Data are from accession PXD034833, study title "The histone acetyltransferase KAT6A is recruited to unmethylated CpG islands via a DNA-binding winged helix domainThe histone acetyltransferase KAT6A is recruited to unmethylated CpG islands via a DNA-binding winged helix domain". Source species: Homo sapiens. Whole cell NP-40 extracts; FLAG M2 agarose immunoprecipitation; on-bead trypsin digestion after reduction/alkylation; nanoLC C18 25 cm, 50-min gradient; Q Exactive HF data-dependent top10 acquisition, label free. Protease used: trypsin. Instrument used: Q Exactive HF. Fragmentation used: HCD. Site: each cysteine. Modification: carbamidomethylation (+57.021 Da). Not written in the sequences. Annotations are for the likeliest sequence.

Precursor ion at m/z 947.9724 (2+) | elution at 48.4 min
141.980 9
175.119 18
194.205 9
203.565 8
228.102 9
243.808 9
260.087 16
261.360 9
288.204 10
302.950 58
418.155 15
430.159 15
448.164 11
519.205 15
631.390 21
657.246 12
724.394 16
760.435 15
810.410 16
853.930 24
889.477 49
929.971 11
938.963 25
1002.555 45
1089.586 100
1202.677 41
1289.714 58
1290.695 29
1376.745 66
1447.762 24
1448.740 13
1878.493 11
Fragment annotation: y1 at 175.119, int(SGD) at 260.087, y2 at 288.204, b5-H2O at 430.159, b5 at 448.164, b6 at 519.205, y5 at 631.390, y13²⁺ at 724.394, y6 at 760.435, y15²⁺ at 810.410, y16²⁺ at 853.930, y7 at 889.477, prec-H2O²⁺ at 938.963, y8 at 1002.555, y9 at 1089.586, y10 at 1202.677, y11 at 1289.714, y12 at 1376.745, y13 at 1447.762
Leading candidate: TSSGDASSLSIEETNKLR - 99%
Theoretical neutral mass: 1893.9280 Da; Mass error: +1.2 ppm; Explained intensity: 74%; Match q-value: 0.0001; From protein: U4/U6.U5 tri-snRNP-associated protein 1 (SART1, O43290); Position in protein: 110-127